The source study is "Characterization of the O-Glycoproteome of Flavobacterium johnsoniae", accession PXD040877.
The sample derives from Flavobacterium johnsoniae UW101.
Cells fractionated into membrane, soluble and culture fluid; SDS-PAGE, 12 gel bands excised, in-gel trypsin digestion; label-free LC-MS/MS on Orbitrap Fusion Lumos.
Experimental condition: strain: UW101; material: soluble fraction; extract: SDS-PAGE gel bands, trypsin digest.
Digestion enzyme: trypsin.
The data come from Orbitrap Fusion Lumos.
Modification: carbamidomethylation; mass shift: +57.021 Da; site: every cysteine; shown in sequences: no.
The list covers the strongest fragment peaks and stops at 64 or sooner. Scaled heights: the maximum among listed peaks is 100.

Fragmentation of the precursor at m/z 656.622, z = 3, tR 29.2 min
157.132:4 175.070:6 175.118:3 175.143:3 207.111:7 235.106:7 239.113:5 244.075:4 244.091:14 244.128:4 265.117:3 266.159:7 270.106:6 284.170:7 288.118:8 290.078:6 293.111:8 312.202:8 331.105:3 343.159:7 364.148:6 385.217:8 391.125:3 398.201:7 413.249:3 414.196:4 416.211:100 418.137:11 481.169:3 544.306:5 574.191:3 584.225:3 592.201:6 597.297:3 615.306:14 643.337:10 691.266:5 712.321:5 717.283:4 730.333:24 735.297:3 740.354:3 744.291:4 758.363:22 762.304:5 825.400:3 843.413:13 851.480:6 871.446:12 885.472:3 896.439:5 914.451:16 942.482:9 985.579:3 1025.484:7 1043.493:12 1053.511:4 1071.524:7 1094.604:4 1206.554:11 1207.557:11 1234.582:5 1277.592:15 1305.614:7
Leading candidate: (+43.01)-SSMDQVAYEALDTETHK
ID confidence: 75%
Measured neutral mass: 1966.844 Da
Identified fragments:
mz,ion
266.159,y2-H2O
284.170,y2
331.105,b3-H2O
343.159,int(DQV)
364.148,int(AYE)
385.217,y3
414.196,int(DQVA)
574.191,b5-H2O
592.201,b5
597.297,y5-H2O
615.306,y5
691.266,b6
712.321,y6-H2O
730.333,y6
744.291,b7-H2O
762.304,b7
825.400,y7-H2O
843.413,y7
896.439,y8-H2O
914.451,y8
1025.484,y9-H2O
1043.493,y9
1206.554,y10
1207.557,y10 iso1
1277.592,y11